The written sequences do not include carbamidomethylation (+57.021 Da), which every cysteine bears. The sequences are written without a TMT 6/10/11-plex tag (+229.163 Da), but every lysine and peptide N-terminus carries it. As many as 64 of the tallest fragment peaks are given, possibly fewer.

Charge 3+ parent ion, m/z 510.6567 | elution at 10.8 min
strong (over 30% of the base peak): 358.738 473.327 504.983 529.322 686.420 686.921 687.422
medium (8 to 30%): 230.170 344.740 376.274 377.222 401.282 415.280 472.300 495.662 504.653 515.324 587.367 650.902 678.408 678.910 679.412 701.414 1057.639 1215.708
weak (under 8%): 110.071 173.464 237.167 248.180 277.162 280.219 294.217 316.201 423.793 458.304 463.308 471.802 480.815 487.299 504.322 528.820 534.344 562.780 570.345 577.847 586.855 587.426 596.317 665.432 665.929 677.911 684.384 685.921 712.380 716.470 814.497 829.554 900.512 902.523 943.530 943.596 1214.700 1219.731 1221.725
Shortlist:
* KEINNPK (prob. 55%)
* KELNNPK (prob. 40%)
Identified fragments for the leading candidate: 504.983 -> parent-NH3+++; 473.327 -> y2+; 529.322 -> b5++; 358.738 -> b2++; 230.170 -> intact tag; 472.300 -> b4++; 701.414 -> y4+; 376.274 -> y1+; 415.280 -> b3++; 504.653 -> parent-H2O+++; 1057.639 -> b5+; 587.367 -> y3+; 814.497 -> y5+; 237.167 -> y2++; 294.217 -> b1++; 716.470 -> b2+; 587.426 -> b1+; 943.596 -> b4+; 684.384 -> y4-NH3+; 577.847 -> b6++; 943.530 -> y6+; 570.345 -> y3-NH3+; 829.554 -> b3+

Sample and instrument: In terms of species, the sample is from Thermochaetoides thermophila. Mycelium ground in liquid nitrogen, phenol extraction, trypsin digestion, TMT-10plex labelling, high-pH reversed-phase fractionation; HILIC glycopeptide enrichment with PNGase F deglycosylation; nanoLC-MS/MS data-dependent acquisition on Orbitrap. Protease used: trypsin. Which instrument and fragmentation? Q Exactive Plus and HCD.